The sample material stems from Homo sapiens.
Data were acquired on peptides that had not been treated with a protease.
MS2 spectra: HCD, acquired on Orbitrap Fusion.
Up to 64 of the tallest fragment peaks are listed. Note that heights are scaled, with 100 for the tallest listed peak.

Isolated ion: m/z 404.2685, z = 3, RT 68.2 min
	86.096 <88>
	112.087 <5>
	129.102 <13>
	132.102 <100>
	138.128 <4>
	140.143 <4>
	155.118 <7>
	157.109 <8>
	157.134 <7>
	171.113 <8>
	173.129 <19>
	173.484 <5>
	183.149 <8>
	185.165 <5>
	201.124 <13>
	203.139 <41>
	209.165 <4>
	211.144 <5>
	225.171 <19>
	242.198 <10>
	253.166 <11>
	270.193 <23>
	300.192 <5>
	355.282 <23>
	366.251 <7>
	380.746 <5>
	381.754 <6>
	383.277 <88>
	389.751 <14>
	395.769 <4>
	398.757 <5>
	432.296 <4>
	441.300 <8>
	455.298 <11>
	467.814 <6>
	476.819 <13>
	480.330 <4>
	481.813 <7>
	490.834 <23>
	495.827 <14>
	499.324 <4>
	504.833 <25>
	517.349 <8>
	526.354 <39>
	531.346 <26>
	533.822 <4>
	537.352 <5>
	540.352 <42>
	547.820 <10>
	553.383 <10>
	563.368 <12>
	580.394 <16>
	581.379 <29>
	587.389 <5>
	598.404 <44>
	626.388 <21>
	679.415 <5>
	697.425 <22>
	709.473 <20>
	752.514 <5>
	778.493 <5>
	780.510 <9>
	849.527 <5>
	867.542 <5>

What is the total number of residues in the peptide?
11 amino acid residues.

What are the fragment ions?
132.102 → y1
203.139 → y2
270.193 → b2
383.277 → b3
480.330 → b4
581.379 → b5
709.473 → b6
398.757 → b7²⁺
455.298 → b8²⁺
504.833 → b9²⁺
540.352 → b10²⁺
253.166 → b2-NH3
366.251 → b3-NH3
563.368 → b5-H2O
778.493 → b7-H2O
389.751 → b7-H2O²⁺
495.827 → b9-H2O²⁺
531.346 → b10-H2O²⁺
242.198 → a2
355.282 → a3
553.383 → a5
171.113 → internal-VA
173.129 → internal-SL-CO
183.149 → internal-LP-CO
201.124 → internal-SL
211.144 → internal-LP
300.192 → internal-SLV
626.388 → internal-PTKSLV
86.096 → L/I immonium
112.087 → R-NH3 immonium

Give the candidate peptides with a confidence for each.
RLLPTKSLVAL (0.99)